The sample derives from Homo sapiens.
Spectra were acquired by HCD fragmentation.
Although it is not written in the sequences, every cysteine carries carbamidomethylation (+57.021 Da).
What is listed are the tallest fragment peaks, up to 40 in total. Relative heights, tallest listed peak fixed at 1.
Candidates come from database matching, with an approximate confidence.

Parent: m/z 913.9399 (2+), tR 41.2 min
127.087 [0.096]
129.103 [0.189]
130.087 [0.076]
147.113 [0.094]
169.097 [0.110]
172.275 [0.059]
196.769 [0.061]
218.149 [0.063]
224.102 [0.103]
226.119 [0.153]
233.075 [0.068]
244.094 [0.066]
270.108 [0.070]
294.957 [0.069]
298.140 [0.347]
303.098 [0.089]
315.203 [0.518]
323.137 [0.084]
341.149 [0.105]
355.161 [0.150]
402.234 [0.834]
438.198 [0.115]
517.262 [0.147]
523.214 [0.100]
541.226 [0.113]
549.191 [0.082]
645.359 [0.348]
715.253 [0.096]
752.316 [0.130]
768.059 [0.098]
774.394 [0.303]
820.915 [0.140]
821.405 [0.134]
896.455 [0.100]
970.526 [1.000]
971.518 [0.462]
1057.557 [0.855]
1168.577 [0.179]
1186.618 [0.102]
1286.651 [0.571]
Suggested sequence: ADGPAETQSPVEKDSPAK (0.99)
Error: -2.3 ppm | Stretches of unproven order: A1-D2, A5-E6, T7-Q8, P10-V11
Peak annotations:
y1 147.113
y2 218.149
y3 315.203
y4 402.234
y5 517.262
y6 645.359
y7 774.394
y9 970.526
y10 1057.557
y12 1286.651
y16(2+) 820.915
b3 244.094
b4 341.149
b6 541.226
y1-H2O 129.103
y1-NH3 130.087
y11-NH3 1168.577
b4-H2O 323.137
b6-H2O 523.214
b8-H2O 752.316
internal-PA 169.097
internal-GPA 226.119
internal-DGP 270.108
internal-PAE 298.140
internal-GPAE 355.161